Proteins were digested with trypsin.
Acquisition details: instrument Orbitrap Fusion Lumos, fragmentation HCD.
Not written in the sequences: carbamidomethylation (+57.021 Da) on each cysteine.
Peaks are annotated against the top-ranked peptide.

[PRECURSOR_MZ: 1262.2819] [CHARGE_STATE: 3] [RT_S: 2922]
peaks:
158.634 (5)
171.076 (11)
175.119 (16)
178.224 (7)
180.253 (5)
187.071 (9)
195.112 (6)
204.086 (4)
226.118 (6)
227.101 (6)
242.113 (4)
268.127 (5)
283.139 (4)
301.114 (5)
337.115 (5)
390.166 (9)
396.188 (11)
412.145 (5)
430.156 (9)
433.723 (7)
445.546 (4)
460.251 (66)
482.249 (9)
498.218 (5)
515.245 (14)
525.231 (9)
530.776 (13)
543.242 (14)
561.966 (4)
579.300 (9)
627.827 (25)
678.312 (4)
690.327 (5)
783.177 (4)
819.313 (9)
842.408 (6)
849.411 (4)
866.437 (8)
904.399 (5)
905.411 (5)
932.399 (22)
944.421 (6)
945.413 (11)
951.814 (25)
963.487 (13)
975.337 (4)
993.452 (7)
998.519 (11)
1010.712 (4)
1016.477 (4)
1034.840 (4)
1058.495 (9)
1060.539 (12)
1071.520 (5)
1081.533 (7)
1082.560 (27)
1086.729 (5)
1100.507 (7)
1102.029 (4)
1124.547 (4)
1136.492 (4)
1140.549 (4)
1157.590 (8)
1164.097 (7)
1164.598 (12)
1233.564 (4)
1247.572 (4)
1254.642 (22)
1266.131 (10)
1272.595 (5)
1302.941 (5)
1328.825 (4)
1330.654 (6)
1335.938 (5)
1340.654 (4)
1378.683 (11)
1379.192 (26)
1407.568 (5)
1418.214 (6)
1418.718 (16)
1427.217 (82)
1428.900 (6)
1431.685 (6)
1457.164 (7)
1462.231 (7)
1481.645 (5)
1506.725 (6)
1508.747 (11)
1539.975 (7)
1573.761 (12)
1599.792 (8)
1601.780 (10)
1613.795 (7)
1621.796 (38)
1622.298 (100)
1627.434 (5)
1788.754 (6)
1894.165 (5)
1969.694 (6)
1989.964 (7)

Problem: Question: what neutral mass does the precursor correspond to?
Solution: 3783.824 Da, i.e. (m/z − 1.00728) × 3.

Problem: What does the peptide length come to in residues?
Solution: A total of 35 residues.

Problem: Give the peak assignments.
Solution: 175.119 -> y1 +R; 460.251 -> y4 +GLD; 866.437 -> y8; 433.723 -> y8^2; 963.487 -> y9 +P; 482.249 -> y9^2; 1060.539 -> y10 +P; 530.776 -> y10^2; 1157.590 -> y11 +P; 579.300 -> y11^2; 1254.642 -> y12 +P; 627.827 -> y12^2; 998.519 -> y18^2; 1082.560 -> y20^2 +PA; 1164.097 -> y21^2 +Y; 1266.131 -> y23^2 +GF; 1378.683 -> y25^2 +PQ; 1427.217 -> y26^2 +P; 1621.796 -> y29^2 +PEY; 301.114 -> b4; 430.156 -> b5 +E; 543.242 -> b6 +L; 932.399 -> b9 +PEY; 849.411 -> y8-NH3; 1418.214 -> y26-H2O^2; 1418.718 -> y26-NH3^2; 412.145 -> b5-H2O; 525.231 -> b6-H2O; 515.245 -> a6; 904.399 -> a9; 187.071 -> internal GE; 195.112 -> internal PP; 226.118 -> internal PQ; 227.101 -> internal PE; 283.139 -> internal PQG; 390.166 -> internal PEY; 498.218 -> internal PDGLD; 690.327 -> internal PPQGFY; 1164.598 -> y21^2 13C; 1379.192 -> y25^2 13C; 1622.298 -> y29^2 13C

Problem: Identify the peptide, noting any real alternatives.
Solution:
  GGGEELPEYPPQGFYPAPERPYVPPPPPPPDGLDR (prob. 0.99)

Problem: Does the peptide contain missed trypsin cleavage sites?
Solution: Count: 0.

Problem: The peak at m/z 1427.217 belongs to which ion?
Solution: Ion y26^2 is the peak at m/z 1427.217: the last 26 residues (PPQGFYPAPERPYVPPPPPPPDGLDR), charge 2+.